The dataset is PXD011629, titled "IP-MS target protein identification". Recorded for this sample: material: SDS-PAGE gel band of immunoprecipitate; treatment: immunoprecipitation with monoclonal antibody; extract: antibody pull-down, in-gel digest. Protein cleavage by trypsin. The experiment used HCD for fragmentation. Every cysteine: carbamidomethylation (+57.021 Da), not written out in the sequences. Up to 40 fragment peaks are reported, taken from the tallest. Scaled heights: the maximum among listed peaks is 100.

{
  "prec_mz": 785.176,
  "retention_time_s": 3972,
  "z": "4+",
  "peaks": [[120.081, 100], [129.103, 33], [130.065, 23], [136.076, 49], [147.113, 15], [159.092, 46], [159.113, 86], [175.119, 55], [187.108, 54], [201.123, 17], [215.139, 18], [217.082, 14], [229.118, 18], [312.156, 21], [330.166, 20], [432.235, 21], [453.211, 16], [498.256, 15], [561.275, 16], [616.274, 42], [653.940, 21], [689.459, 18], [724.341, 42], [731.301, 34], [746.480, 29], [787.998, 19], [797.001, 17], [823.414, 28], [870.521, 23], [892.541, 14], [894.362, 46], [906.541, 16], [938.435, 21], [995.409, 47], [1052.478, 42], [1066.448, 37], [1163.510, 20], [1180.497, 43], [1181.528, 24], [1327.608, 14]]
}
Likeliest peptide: ARLPLRLFLIIANTM[Oxidation]AFQNDVYEWAR (confidence 99%)
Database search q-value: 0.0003; Source protein: Stearoyl-CoA desaturase (SCD, O00767); Residues: 130-155; Neutral mass: 3136.675 Da; Order not shown by the fragments: A1-I11, F17-Q18, W24-A25
Peak labels: 175.119 y1, 432.235 y3, 561.275 y4, 724.341 y5, 823.414 y6, 938.435 y7, 1052.478 y8, 1327.608 y10, 653.940 b11++, 689.459 b12++, 746.480 b13++, 797.001 b14++, 870.521 b15++, 1163.510 y9-NH3, 787.998 b14-H2O++, 120.081 F immonium, 136.076 Y immonium, 159.092 W immonium